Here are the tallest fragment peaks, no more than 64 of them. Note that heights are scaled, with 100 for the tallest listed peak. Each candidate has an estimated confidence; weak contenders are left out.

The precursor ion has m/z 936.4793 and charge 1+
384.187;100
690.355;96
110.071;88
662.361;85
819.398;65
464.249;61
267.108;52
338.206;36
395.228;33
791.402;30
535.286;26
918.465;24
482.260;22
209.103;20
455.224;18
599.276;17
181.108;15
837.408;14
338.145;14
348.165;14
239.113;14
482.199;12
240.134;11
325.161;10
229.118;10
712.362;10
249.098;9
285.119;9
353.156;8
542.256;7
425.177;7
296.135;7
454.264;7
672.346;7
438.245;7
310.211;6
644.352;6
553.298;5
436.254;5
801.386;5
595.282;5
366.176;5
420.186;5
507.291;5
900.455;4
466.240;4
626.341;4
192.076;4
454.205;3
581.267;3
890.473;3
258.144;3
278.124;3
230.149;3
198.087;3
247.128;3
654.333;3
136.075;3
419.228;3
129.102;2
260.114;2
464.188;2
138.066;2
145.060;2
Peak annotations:
110.071	imm H
145.060	int GS
181.108	int AH-CO
209.103	int AH
229.118	y2-H2O
239.113	int HE-CO
240.134	int LGS-H2O
247.128	y2
249.098	int HE-H2O
258.144	int LGS
267.108	int HE
278.124	int SAH-H2O
296.135	int SAH
310.211	a3
338.145	int AHE
338.206	b3
353.156	int GSAH
366.176	y3-H2O
384.187	y3
395.228	b4
425.177	int SAHE
454.264	a5
455.224	y4
464.249	b5-H2O
482.260	b5
535.286	b6-H2O
542.256	y5
553.298	b6
581.267	y6-H2O
599.276	y6
662.361	a7
672.346	b7-H2O
690.355	b7
712.362	y7
791.402	a8
801.386	b8-H2O
819.398	b8
918.465	p-H2O
Assignment: [-17.0265]-QLLGSAHEV
Match confidence: high, 99%
Intensity explained: 87%; Cleavages seen: 7 of 8; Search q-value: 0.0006; Protein match: Spectrin alpha chain, non-erythrocytic 1 (SPTAN1, Q13813); Location: 1227-1235; Precursor neutral mass: 935.472 Da

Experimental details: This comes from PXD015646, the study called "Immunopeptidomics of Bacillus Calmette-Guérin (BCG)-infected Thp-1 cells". Recorded for this sample: organism: Homo sapiens infected with Mycobacterium bovis BCG; strain: THP-1; material: macrophage-like cells (PMA-differentiated); treatment: infection with BCG-GFP; extract: HLA class I-bound peptides (W6/32 immunoprecipitation); fraction: pooled even HPLC fractions. Enzyme field: none; sample not digested. The measurements were made on Orbitrap Fusion Lumos.